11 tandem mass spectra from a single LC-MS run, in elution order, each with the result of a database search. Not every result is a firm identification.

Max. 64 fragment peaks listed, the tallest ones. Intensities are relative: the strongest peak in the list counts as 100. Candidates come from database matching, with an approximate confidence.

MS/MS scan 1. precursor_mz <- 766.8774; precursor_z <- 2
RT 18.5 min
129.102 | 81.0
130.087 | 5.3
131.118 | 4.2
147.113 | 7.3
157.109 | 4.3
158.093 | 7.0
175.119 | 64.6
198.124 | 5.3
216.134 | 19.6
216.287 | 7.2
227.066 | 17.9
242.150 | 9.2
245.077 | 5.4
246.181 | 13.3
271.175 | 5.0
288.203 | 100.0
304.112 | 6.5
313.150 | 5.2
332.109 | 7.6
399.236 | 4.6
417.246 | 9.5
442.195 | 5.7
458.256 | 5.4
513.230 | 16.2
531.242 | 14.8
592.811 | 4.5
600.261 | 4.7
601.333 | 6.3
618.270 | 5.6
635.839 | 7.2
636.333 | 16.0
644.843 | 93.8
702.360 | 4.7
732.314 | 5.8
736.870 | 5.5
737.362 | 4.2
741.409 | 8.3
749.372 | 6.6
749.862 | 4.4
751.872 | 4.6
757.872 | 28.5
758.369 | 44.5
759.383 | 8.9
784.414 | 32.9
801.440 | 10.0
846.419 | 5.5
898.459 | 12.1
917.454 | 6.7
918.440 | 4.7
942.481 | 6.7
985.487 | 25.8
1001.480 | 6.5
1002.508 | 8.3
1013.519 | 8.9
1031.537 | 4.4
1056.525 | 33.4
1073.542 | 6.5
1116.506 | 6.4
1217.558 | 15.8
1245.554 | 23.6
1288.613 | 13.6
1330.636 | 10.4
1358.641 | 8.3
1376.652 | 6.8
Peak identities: 175.119 = y1; 288.203 = y2; 417.246 = y3; 801.440 = y6; 1002.508 = y8; 1073.542 = y9; 601.333 = y10^2; 644.843 = y11^2; 702.360 = y12^2; 245.077 = b2; 332.109 = b3; 531.242 = b5; 618.270 = b6; 732.314 = b7; 1116.506 = b10; 1245.554 = b11; 1358.641 = b12; 157.109 = y1-18; 158.093 = y1-17; 271.175 = y2-17; 399.236 = y3-18; 784.414 = y6-17; 898.459 = y7-17; 985.487 = y8-17; 1056.525 = y9-17; 592.811 = y10-17^2; 635.839 = y11-18^2; 636.333 = y11-17^2; 227.066 = b2-18; 442.195 = b4-18; 513.230 = b5-18; 600.261 = b6-18; 304.112 = a3; 1217.558 = a11; 1330.636 = a12; 757.872 = precursor-18^2; 758.369 = precursor-17^2; 198.124 = int. SK-18; 216.134 = int. SK
Sequence: (+42.01)-SDSKASNPMRELR (99%)
Bond coverage: 10 of 12

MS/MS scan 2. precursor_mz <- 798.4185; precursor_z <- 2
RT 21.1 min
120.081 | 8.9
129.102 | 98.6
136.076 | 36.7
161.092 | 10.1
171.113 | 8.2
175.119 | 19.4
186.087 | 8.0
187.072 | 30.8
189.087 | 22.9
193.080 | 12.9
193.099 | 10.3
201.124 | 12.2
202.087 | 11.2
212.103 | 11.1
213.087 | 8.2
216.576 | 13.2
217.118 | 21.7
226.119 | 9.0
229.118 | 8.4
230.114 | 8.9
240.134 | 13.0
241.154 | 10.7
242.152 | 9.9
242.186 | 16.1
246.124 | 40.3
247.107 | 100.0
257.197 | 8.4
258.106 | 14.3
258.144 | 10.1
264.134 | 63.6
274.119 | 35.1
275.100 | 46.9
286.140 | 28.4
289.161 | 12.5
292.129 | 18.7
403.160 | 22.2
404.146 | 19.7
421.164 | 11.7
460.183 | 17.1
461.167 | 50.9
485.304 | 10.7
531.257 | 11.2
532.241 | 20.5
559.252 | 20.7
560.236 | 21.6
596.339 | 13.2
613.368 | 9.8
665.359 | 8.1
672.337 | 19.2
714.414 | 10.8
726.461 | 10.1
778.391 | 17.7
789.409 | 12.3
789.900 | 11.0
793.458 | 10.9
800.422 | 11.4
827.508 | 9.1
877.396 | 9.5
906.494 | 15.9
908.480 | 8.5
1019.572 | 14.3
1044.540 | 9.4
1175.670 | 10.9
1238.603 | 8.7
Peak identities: 193.080 = y2; 778.391 = y7; 906.494 = y8; 1019.572 = y9; 1175.670 = y11; 292.129 = b2; 421.164 = b3; 274.119 = b2-18; 275.100 = b2-17; 403.160 = b3-18; 404.146 = b3-17; 460.183 = b4-18; 461.167 = b4-17; 559.252 = b5-18; 560.236 = b5-17; 672.337 = b6-18; 800.422 = b7-18; 1044.540 = b9-17; 264.134 = a2; 789.409 = precursor-18^2; 789.900 = precursor-17^2; 161.092 = int. TS-28; 187.072 = int. EG; 189.087 = int. TS; 201.124 = int. DL-28; 212.103 = int. QT-18; 229.118 = int. DL; 230.114 = int. QT; 242.152 = int. LQ; 242.186 = int. LK; 257.197 = int. KK; 286.140 = int. EGV; 485.304 = int. LKKD; 136.076 = Imm-Y
Sequence: QYEGVLKKDLQTSS (90%)
Bond coverage: 6 of 13

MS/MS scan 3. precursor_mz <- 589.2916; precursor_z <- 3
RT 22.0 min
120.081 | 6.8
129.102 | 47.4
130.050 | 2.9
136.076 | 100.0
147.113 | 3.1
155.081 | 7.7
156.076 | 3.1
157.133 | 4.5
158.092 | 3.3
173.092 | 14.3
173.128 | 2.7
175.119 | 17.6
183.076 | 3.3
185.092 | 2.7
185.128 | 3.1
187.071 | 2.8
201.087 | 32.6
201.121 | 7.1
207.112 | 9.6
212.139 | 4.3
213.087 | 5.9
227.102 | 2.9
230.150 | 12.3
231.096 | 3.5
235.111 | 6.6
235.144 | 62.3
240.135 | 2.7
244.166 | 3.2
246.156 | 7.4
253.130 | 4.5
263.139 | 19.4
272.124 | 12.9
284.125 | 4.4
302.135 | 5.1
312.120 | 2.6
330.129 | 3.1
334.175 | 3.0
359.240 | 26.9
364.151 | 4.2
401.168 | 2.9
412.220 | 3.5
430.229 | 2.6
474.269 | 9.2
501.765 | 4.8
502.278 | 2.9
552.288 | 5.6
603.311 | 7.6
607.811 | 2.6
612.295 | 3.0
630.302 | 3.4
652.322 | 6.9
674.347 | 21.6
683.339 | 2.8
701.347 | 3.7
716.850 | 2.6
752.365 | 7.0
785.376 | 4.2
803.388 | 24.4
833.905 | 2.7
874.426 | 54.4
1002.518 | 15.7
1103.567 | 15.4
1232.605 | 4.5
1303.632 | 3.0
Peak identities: 175.119 = y1; 246.156 = y2; 359.240 = y3; 474.269 = y4; 603.311 = y5; 674.347 = y6; 803.388 = y7; 874.426 = y8; 1002.518 = y9; 501.765 = y9^2; 1103.567 = y10; 552.288 = y10^2; 1232.605 = y11; 652.322 = y12^2; 716.850 = y13^2; 752.365 = y14^2; 833.905 = y15^2; 263.139 = b2; 334.175 = b3; 158.092 = y1-17; 785.376 = y7-18; 235.144 = a2; 157.133 = int. LA-28; 173.092 = int. AE-28; 183.076 = int. AE-18; 185.128 = int. LA; 201.087 = int. AE; 212.139 = int. TK-18; 213.087 = int. ET-18; 230.150 = int. TK; 231.096 = int. ET; 272.124 = int. AEA; 284.125 = int. AET-18; 302.135 = int. AET; 312.120 = int. EAE-18; 330.129 = int. EAE; 364.151 = int. YAE; 401.168 = int. AEAE; 430.229 = int. AETK; 136.076 = Imm-Y
Sequence: VYAEAETKAEAEDLAR (99%)
Bond coverage: 15 of 15

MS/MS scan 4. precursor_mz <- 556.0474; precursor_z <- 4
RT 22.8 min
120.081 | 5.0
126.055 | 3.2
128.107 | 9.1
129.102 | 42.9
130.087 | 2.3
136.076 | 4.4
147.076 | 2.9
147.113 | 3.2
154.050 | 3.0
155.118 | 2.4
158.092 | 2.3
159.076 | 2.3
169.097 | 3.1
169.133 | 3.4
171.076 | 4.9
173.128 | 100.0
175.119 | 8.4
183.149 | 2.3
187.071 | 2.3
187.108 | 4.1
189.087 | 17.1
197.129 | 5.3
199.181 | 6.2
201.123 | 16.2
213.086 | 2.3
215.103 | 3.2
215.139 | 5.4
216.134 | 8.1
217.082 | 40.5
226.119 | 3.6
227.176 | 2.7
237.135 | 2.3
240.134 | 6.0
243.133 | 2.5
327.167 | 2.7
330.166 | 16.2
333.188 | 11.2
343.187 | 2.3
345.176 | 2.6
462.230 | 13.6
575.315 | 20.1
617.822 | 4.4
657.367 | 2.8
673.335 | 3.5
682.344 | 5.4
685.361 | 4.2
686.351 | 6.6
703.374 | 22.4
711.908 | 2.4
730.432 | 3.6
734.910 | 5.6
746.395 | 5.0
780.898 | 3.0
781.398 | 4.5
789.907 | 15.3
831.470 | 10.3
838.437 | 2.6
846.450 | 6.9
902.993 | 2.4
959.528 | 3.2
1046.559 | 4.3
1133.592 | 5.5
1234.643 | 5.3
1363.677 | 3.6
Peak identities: 175.119 = y1; 333.188 = y3; 462.230 = y4; 575.315 = y5; 703.374 = y6; 831.470 = y7; 959.528 = y8; 1046.559 = y9; 1133.592 = y10; 1234.643 = y11; 617.822 = y11^2; 1363.677 = y12; 682.344 = y12^2; 746.395 = y13^2; 789.907 = y14^2; 846.450 = y15^2; 902.993 = y16^2; 201.123 = b2; 158.092 = y1-17; 685.361 = y6-18; 686.351 = y6-17; 343.187 = y6-18^2; 673.335 = y12-18^2; 780.898 = y14-18^2; 781.398 = y14-17^2; 173.128 = a2; 159.076 = int. SA; 169.097 = int. VS-18; 171.076 = int. TS-18; 187.108 = int. VS; 189.087 = int. TS; 199.181 = int. II-28; 215.139 = int. EI-28; 216.134 = int. SK; 217.082 = int. SE; 227.176 = int. II; 243.133 = int. EI; 327.167 = int. SKE-18; 330.166 = int. SEI; 345.176 = int. SKE
Sequence: TVSEIISKETSSQKQIESAR (99%)
Bond coverage: 16 of 19

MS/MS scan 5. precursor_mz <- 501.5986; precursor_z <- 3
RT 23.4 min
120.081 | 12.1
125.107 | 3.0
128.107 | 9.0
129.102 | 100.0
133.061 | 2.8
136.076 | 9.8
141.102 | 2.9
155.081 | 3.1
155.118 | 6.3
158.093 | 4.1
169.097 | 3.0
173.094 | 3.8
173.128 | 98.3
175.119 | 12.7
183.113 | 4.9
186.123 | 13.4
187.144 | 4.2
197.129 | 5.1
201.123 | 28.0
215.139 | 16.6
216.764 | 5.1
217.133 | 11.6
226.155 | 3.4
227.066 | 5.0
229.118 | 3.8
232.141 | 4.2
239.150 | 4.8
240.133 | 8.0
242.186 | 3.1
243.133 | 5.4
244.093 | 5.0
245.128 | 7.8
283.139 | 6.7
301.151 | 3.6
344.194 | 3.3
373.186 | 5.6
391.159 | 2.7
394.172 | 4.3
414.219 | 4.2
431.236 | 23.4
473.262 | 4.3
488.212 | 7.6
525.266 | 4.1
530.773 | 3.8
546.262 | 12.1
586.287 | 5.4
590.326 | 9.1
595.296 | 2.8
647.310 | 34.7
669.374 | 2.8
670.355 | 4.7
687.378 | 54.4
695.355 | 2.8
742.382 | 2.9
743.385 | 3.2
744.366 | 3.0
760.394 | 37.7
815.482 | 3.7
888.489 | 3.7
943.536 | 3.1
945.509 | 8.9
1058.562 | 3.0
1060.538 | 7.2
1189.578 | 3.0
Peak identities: 175.119 = y1; 232.141 = y2; 431.236 = y4; 546.262 = y5; 647.310 = y6; 760.394 = y7; 888.489 = y8; 945.509 = y9; 473.262 = y9^2; 1060.538 = y10; 530.773 = y10^2; 1189.578 = y11; 595.296 = y11^2; 695.355 = y13^2; 201.123 = b2; 158.093 = y1-17; 742.382 = y7-18; 586.287 = y11-18^2; 183.113 = b2-18; 173.128 = a2; 186.123 = int. GK; 187.144 = int. LT-28; 197.129 = int. LT-18; 215.139 = int. LT; 242.186 = int. KL; 243.133 = int. LE; 244.093 = int. DQ; 301.151 = int. DGK
Sequence: LSLEDGKLTDQAGR (99%)
Bond coverage: 12 of 13
Further peaks fit a co-eluting peptide: TVELKPFQDQKPGTSGLR (4+, m/z 501.02): 590.326 = y6; 687.378 = y7; 943.536 = y9; 1058.562 = y10

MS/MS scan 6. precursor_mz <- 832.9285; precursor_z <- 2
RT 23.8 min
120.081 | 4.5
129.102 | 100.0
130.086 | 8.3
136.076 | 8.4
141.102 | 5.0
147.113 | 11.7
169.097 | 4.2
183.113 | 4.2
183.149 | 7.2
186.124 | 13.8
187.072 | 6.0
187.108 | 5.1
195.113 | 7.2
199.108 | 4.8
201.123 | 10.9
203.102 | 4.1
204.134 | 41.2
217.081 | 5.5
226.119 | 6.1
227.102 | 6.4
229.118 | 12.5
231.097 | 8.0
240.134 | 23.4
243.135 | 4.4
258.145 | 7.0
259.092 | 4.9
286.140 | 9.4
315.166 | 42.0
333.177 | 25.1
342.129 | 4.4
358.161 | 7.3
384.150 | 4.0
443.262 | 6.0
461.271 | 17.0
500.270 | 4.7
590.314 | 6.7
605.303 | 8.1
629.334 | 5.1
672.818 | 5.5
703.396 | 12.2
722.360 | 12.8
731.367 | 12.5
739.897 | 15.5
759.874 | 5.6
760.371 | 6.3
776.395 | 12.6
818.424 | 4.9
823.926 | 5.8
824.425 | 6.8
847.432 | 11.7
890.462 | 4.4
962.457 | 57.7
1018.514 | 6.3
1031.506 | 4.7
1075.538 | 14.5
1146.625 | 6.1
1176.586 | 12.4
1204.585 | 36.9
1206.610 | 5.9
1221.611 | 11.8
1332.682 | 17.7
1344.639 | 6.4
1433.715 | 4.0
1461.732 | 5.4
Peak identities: 147.113 = y1; 204.134 = y2; 333.177 = y3; 590.314 = y6; 703.396 = y7; 818.424 = y8; 186.124 = b2; 847.432 = b8; 962.457 = b9; 1075.538 = b10; 1332.682 = b13; 1461.732 = b14; 731.367 = b14^2; 759.874 = b15^2; 129.102 = y1-18; 130.086 = y1-17; 187.108 = y2-17; 315.166 = y3-18; 169.097 = b2-17; 722.360 = b14-18^2; 823.926 = precursor-18^2; 183.113 = int. SL-18; 187.072 = int. EG; 201.123 = int. SL; 229.118 = int. DI; 240.134 = int. IGS-18; 243.135 = int. LE; 258.145 = int. IGS; 286.140 = int. DIG; 120.081 = Imm-F; 760.371 = b15^2 M+1; 824.425 = precursor-18^2 M+1
Sequence: GKSFDPSKDIGSLEGK (90%)
Bond coverage: 7 of 15

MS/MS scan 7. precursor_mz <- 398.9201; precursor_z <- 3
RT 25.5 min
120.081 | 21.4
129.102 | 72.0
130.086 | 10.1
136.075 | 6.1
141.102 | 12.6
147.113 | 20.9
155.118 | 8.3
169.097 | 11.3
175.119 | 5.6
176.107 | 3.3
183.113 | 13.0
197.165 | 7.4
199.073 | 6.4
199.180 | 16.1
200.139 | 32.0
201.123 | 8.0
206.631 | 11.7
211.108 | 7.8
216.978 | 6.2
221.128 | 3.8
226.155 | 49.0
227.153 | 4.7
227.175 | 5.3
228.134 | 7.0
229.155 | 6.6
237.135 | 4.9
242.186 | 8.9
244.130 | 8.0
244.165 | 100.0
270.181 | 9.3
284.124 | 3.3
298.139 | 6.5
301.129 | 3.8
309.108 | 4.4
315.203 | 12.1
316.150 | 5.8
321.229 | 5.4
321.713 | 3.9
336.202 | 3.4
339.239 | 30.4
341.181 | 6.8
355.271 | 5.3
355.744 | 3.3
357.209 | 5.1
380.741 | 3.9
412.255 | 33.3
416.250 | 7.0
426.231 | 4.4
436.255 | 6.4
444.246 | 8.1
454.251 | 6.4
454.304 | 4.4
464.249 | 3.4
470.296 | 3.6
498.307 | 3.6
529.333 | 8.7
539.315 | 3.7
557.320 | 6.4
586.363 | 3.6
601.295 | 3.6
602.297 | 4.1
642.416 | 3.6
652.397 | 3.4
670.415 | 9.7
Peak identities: 147.113 = y1; 244.165 = y2; 315.203 = y3; 412.255 = y4; 206.631 = y4^2; 227.175 = b2; 355.271 = b3; 470.296 = b4; 670.415 = b6; 129.102 = y1-18; 130.086 = y1-17; 226.155 = y2-18; 539.315 = b5-18; 652.397 = b6-18; 199.180 = a2; 642.416 = a6; 298.139 = int. DSL-18; 316.150 = int. DSL; 444.246 = int. LKDS
Sequence: ILKDSLLPAPK (80%); IIKDSLLPAPK (20%)
The I/L forms fit the peaks equally well.

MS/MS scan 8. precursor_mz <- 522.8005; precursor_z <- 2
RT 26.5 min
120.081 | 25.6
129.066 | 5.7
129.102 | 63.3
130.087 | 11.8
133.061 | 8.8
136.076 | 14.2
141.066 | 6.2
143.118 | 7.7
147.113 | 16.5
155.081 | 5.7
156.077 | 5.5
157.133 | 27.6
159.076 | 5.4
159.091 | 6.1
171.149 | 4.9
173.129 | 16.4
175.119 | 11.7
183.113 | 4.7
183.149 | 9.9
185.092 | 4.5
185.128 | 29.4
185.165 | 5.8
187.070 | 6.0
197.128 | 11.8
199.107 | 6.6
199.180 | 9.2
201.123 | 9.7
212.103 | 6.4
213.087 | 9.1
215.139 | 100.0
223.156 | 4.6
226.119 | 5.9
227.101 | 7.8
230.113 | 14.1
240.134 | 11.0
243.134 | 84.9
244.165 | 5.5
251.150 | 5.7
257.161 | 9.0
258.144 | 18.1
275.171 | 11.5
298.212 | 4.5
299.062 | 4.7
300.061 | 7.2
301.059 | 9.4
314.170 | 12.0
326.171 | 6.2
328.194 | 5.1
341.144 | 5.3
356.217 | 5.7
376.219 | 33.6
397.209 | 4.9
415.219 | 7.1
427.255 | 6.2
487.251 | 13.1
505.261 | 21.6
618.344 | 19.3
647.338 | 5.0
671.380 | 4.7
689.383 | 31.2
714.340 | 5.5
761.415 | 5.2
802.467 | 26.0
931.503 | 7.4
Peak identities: 147.113 = y1; 275.171 = y2; 376.219 = y3; 505.261 = y4; 618.344 = y5; 689.383 = y6; 802.467 = y7; 931.503 = y8; 243.134 = b2; 356.217 = b3; 427.255 = b4; 129.102 = y1-18; 130.087 = y1-17; 257.161 = y2-18; 258.144 = y2-17; 487.251 = y4-18; 215.139 = a2; 157.133 = int. IA-28; 185.128 = int. IA; 212.103 = int. TQ-18; 230.113 = int. TQ; 298.212 = int. IAI; 314.170 = int. EIA; 415.219 = int. AIET
Sequence: IEIAIETQK (99%)
Bond coverage: 8 of 8

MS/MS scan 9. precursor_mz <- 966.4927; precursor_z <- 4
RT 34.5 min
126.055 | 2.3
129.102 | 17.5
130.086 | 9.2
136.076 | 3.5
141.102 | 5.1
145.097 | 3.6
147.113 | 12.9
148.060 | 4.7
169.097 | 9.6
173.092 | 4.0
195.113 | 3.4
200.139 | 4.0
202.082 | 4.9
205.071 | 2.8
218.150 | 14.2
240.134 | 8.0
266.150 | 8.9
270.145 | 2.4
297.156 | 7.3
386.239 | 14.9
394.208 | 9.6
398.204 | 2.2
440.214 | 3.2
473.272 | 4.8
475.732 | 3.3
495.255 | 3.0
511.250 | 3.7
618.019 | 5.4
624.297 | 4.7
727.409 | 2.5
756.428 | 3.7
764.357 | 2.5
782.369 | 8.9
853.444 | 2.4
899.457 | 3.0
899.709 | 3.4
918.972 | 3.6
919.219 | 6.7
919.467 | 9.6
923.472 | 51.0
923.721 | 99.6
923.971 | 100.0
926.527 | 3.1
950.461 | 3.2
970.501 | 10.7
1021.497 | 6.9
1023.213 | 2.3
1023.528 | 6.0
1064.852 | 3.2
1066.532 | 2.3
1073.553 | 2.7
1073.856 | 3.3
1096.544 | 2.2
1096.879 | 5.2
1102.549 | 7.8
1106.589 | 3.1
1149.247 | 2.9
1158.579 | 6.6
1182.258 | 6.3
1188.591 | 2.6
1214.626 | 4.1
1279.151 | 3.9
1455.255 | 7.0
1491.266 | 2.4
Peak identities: 147.113 = y1; 218.150 = y2; 145.097 = y3^2; 386.239 = y4; 473.272 = y5; 756.428 = y8; 727.409 = y14^2; 926.527 = y17^2; 618.019 = y17^3; 1106.589 = y21^2; 1214.626 = y23^2; 1279.151 = y24^2; 1455.255 = y28^2; 970.501 = y28^3; 923.472 = y36^4; 173.092 = b2; 270.145 = b3; 129.102 = y1-18; 130.086 = y1-17; 200.139 = y2-18; 923.721 = y36^4 M+1; 923.971 = y36^4 M+2
Sequence: TAPPAQTESAPAAIESESTGDRLETALQRQPSVSPAAK (90%)
Bond coverage: 14 of 37

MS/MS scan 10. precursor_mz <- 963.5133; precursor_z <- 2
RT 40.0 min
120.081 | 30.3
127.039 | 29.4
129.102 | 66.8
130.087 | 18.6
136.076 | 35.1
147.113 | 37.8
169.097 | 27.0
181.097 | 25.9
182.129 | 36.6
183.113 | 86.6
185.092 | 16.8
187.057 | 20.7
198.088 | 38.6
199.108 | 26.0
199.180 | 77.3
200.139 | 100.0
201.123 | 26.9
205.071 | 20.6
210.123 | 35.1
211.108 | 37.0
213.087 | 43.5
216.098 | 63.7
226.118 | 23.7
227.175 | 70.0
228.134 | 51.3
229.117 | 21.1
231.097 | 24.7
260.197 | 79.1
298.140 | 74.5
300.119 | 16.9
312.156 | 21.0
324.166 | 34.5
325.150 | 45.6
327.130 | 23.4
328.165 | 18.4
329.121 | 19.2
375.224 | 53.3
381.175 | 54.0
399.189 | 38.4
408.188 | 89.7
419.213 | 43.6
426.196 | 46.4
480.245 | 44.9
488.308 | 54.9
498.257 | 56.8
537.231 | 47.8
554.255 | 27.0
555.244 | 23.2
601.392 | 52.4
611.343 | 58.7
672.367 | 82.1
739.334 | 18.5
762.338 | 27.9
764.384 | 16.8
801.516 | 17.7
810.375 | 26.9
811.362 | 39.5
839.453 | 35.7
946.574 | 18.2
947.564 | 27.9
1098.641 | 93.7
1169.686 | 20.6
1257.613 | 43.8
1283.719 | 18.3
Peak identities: 147.113 = y1; 260.197 = y2; 375.224 = y3; 488.308 = y4; 601.392 = y5; 801.516 = y7; 1098.641 = y10; 1169.686 = y11; 1283.719 = y12; 228.134 = b2; 129.102 = y1-18; 130.087 = y1-17; 210.123 = b2-18; 211.108 = b2-17; 324.166 = b3-18; 325.150 = b3-17; 426.196 = b4-17; 554.255 = b5-18; 555.244 = b5-17; 739.334 = b7-18; 810.375 = b8-18; 811.362 = b8-17; 200.139 = a2; 298.140 = int. PAE; 399.189 = int. PAET; 498.257 = int. PAETV; 611.343 = int. PAETVI
Sequence: QVNTEANAPAETVIIDLK (99%)
Bond coverage: 10 of 17

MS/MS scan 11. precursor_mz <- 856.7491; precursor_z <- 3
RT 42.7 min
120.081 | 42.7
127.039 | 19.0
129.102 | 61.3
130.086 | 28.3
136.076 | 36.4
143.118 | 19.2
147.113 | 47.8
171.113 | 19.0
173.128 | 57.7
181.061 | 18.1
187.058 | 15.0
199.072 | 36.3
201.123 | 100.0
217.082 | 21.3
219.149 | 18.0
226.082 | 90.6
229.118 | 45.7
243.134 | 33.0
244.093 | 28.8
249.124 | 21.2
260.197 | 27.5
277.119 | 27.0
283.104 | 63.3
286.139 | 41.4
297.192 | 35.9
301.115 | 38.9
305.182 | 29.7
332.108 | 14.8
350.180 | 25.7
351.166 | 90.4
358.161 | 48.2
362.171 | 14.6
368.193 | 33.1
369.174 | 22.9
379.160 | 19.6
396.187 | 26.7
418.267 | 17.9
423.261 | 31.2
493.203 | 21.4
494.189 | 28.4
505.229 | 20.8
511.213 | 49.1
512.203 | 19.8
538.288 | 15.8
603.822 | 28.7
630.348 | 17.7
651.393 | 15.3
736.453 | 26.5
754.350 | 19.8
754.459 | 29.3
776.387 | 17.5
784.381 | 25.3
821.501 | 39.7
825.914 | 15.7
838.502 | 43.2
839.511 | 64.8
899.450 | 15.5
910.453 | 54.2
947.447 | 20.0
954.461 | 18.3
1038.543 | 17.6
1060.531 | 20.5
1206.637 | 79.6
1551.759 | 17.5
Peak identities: 147.113 = y1; 260.197 = y2; 423.261 = y3; 538.288 = y4; 910.453 = y8; 1038.543 = y9; 1206.637 = y11; 603.822 = y11^2; 1551.759 = y14; 776.387 = y14^2; 825.914 = y15^2; 899.450 = y16^2; 244.093 = b2; 301.115 = b3; 129.102 = y1-18; 130.086 = y1-17; 369.174 = y6-17^2; 226.082 = b2-18; 283.104 = b3-18; 396.187 = b4-18; 511.213 = b5-18; 512.203 = b5-17; 286.139 = int. GLD; 297.192 = int. PAK; 332.108 = int. SED; 358.161 = int. DIE; 362.171 = int. FVD; 505.229 = int. DIEF; 120.081 = Imm-F; 136.076 = Imm-Y
Sequence: ENGLDIEFVDTEPAKGVSEDYLK (99%)
Bond coverage: 12 of 22

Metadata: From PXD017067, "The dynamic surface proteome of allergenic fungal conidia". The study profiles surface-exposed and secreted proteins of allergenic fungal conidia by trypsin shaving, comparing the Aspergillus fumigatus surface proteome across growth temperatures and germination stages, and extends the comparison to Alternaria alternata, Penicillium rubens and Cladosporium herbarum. Experimental condition: organism: Alternaria alternata; material: resting conidia. Protease used: trypsin. Spectra were acquired on Q Exactive.